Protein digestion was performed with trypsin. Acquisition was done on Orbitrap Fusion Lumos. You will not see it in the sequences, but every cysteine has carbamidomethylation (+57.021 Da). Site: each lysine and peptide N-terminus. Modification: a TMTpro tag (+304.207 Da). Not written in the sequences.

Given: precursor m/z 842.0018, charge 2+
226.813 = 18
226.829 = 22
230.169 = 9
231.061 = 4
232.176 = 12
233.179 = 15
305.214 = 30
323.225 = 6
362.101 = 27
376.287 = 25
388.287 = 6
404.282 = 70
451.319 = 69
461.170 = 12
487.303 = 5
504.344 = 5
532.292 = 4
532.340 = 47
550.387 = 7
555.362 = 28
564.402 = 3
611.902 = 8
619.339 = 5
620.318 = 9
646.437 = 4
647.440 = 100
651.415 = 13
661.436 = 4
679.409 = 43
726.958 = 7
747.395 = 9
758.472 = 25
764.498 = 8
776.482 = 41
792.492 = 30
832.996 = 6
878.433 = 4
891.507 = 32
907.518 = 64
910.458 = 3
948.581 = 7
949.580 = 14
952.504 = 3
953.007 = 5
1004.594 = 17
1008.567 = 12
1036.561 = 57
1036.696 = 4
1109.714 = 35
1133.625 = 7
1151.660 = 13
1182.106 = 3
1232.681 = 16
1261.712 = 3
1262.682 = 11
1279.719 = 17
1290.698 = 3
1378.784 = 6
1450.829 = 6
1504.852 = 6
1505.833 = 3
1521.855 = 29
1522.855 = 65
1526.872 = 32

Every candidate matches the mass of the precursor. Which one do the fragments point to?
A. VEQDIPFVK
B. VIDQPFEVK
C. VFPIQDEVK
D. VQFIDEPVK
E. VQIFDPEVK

D, sequence VQFIDEPVK. Matched ions (b and y): 6 for A, 7 for B, 7 for C, 15 for D and 13 for E.

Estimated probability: 99%
Peak identities: cleaved tag at 305.214 | a1 at 376.287 | b1 at 404.282 | y1 at 451.319 | a2 at 504.344 | b2 at 532.340 | y2 at 550.387 | y3 at 647.440 | a3 at 651.415 | b3 at 679.409 | y4-18 at 758.472 | a4 at 764.498 | y4 at 776.482 | b4 at 792.492 | prec-18^2+ at 832.996 | y5 at 891.507 | b5 at 907.518 | y6 at 1004.594 | a6 at 1008.567 | b6 at 1036.561 | y7 at 1151.660 | b8 at 1232.681 | y8-18 at 1261.712 | y8-17 at 1262.682 | y8 at 1279.719